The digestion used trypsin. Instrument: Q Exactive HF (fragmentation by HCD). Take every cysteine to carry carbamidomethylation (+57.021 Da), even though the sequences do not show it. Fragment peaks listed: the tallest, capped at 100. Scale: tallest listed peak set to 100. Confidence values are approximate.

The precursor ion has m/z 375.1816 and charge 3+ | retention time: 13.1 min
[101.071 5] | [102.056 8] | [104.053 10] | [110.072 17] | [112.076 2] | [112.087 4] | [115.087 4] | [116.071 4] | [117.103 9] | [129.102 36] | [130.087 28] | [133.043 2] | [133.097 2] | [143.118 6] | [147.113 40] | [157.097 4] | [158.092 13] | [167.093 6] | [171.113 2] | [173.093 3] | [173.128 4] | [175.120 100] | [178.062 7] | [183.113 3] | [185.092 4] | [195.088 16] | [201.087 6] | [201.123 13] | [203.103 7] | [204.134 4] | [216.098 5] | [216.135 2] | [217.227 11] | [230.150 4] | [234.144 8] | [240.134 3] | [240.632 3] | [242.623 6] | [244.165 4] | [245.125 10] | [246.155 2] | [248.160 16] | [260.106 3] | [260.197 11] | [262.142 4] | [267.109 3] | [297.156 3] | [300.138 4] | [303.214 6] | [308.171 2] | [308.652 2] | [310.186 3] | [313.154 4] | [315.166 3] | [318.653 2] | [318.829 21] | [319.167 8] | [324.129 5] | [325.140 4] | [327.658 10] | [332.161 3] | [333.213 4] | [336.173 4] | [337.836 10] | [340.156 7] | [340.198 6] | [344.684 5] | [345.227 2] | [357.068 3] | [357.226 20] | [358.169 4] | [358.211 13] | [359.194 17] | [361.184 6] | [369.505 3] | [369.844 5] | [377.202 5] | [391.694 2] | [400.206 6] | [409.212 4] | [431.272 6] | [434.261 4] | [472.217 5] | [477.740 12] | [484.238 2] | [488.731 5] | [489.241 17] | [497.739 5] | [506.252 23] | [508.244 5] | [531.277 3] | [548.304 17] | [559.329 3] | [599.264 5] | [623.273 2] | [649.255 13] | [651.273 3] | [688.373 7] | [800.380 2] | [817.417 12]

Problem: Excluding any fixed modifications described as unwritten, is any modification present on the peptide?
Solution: No, none to report.

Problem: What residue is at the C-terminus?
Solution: That is lysine (K).

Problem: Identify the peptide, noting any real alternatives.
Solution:
#1 KKEDDMETK [high, 99%]

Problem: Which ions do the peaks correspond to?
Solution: E immonium (102.06), M immonium (104.05), y(2)-NH3²⁺ (116.07), b(2)²⁺ (129.10), y(1)-NH3 (130.09), y(1) (147.11), y(2)-H2O (230.15), b(4)-NH3²⁺ (242.62), y(2) (248.16), b(5)-NH3²⁺ (300.14), b(5)²⁺ (308.65), y(3)-H2O (359.19), prec-NH3³⁺ (369.51), y(3) (377.20), b(4)-NH3 (484.24), y(4) (508.24), b(5)-NH3 (599.26), y(5) (623.27)
Another precursor seems to contribute: LGHEEQQKR [z=3] - b(2) (171.11), y(1) (175.12), y(2) (303.21), b(3) (308.17), y(3) (431.27), y(4) (559.33), y(5) (688.37), y(6) (817.42)